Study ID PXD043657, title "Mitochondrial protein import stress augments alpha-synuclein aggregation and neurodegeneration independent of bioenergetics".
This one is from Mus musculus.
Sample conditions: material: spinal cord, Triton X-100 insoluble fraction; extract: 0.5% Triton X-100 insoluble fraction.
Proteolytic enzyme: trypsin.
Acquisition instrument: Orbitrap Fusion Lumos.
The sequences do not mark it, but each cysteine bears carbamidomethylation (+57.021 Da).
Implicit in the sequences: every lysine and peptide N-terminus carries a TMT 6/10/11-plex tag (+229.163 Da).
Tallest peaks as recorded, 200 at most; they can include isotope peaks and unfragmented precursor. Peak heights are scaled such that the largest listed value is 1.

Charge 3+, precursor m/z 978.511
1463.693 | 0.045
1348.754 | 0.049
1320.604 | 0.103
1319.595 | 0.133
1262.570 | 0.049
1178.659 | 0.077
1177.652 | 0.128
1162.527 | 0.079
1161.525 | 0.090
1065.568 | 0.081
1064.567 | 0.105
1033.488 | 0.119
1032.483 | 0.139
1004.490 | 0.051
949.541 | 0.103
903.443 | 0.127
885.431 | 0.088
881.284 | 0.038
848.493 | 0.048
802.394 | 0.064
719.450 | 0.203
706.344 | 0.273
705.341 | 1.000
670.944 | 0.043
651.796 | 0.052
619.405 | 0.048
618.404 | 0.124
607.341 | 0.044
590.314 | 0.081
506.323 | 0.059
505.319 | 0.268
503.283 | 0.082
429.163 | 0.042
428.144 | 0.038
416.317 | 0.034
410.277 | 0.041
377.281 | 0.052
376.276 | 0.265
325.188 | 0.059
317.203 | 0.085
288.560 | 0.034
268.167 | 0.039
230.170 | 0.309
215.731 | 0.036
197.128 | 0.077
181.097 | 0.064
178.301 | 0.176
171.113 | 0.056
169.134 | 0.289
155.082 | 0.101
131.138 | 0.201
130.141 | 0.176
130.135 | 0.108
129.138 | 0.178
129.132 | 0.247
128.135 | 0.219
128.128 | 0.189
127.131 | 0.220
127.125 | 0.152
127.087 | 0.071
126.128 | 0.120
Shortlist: {"SWSDPTEETGPVAGILDTETLEK": "99%"}
Modified residues: only the fixed ones | Formula: C123[13C]8H207N27[15N]2O46 | Calculated monoisotopic mass: 2932.4959 Da | Bonds covered: 18 of 22 | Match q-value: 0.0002 | Protein: Plectin (Plec, Q9QXS1) | Measured neutral mass: 2932.511 Da | Cleavage: one end was not made by the enzyme | Order not shown by the fragments: P11-I15
Identified fragments: 376.276 y(1); 505.319 y(2); 618.404 y(3); 719.450 y(4); 848.493 y(5); 949.541 y(6); 1064.567 y(7); 1177.652 y(8); 317.203 b(1); 503.283 b(2); 590.314 b(3); 705.341 b(4); 802.394 b(5); 903.443 b(6); 1032.483 b(7); 1161.525 b(8); 1262.570 b(9); 1319.595 b(10); 885.431 b(6)-H2O; 1004.490 a(7); 127.087 int(GP-CO); 155.082 int(GP); 169.134 int(PV-CO); 171.113 int(VA); 197.128 int(PV); 268.167 int(PVA); 325.188 int(GPVA); 230.170 intact tag; 126.128 reporter; 127.125 reporter; 127.131 reporter; 128.128 reporter; 128.135 reporter; 129.132 reporter; 129.138 reporter; 130.135 reporter; 130.141 reporter; 131.138 reporter; 377.281 y(1) 13C; 506.323 y(2) 13C; 619.405 y(3) 13C; 706.344 b(4) 13C; 1033.488 b(7) 13C; 1065.568 y(7) 13C; 1162.527 b(8) 13C; 1178.659 y(8) 13C; 1320.604 b(10) 13C